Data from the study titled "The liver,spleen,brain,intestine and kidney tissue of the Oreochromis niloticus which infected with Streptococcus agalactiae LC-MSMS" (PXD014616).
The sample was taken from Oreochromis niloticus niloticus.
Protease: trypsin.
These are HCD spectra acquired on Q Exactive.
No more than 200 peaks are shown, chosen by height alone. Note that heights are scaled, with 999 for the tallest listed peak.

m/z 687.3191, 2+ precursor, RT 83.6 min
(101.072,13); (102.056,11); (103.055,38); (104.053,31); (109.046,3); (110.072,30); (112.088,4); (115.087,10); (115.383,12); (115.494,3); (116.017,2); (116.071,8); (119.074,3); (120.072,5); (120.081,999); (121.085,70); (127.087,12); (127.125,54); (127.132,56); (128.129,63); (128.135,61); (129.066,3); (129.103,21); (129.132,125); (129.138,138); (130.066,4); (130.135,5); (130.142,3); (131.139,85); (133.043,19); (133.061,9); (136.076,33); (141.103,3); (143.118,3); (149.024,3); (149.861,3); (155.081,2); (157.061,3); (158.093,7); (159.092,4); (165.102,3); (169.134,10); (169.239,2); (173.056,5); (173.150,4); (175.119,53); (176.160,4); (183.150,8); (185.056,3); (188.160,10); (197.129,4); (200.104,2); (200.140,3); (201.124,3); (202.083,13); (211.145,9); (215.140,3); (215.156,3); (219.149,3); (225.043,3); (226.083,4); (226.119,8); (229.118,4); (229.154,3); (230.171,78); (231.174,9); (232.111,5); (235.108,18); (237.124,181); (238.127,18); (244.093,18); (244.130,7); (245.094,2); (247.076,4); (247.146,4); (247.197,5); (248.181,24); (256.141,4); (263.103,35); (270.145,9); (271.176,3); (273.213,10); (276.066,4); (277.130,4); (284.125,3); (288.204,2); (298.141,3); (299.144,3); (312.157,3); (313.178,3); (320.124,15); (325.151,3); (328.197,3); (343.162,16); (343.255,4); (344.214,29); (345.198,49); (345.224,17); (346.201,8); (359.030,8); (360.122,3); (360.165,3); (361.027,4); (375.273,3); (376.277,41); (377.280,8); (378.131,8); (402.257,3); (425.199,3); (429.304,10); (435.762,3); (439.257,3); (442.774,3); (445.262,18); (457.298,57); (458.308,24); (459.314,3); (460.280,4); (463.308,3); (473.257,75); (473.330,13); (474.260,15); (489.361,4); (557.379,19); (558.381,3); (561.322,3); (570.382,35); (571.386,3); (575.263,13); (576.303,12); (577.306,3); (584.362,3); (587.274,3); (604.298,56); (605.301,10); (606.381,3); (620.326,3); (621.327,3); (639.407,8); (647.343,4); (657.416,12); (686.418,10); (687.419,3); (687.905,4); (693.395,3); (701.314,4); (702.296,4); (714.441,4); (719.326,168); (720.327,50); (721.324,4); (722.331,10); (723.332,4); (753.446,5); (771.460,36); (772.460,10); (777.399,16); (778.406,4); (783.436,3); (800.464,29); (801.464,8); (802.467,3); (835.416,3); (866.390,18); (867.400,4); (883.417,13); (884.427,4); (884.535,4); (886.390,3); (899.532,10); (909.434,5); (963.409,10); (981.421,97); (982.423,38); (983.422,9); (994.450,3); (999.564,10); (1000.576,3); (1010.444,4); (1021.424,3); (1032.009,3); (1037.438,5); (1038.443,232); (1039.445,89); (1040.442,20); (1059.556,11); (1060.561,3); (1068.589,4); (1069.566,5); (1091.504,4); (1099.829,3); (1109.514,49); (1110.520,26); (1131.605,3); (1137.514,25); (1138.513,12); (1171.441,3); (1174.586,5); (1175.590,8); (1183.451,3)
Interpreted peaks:
m/z 237.124: y2
m/z 345.198: b1
m/z 473.257: b2
m/z 604.298: b3
m/z 719.326: b4
m/z 866.390: b5
m/z 981.421: b6
m/z 1038.443: b7
m/z 1137.514: b8
m/z 587.274: b3-NH3
m/z 701.314: b4-H2O
m/z 702.296: b4-NH3
m/z 963.409: b6-H2O
m/z 1021.424: b7-NH3
m/z 445.262: a2
m/z 576.303: a3
m/z 1010.444: a7
m/z 1109.514: a8
m/z 173.056: int(DG)
m/z 219.149: int(VF-CO)
m/z 235.108: int(DF-CO)
m/z 247.076: int(MD)
m/z 247.146: int(VF)
m/z 263.103: int(DF)
m/z 320.124: int(FDG)
m/z 378.131: int(DFD)
m/z 101.072: imm. Q
m/z 104.053: imm. M
m/z 120.081: imm. F
m/z 230.171: whole tag
m/z 127.125: reporter ion
m/z 127.132: reporter ion
m/z 128.129: reporter ion
m/z 128.135: reporter ion
m/z 129.132: reporter ion
m/z 129.138: reporter ion
m/z 130.135: reporter ion
m/z 130.142: reporter ion
m/z 131.139: reporter ion
m/z 121.085: imm. F 13C
m/z 231.174: whole tag 13C
m/z 238.127: y2 13C
m/z 346.201: b1 13C
m/z 474.260: b2 13C
m/z 577.306: a3 13C
m/z 605.301: b3 13C
m/z 720.327: b4 13C
m/z 867.400: b5 13C
m/z 982.423: b6 13C
m/z 983.422: b6 13C2
m/z 1039.445: b7 13C
m/z 1040.442: b7 13C2
m/z 1110.520: a8 13C
m/z 1138.513: b8 13C
Candidate: (tmt)-DQMDFDGVFA
Certainty: very strong, 99%
Mods: a TMT 6/10/11-plex tag on the N-terminus
Mass error: +4.7 ppm
Bond coverage: 8 of 9
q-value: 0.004
Organism: Oreochromis niloticus
Precursor neutral mass: 1372.624 Da
Specificity: one end was not made by the enzyme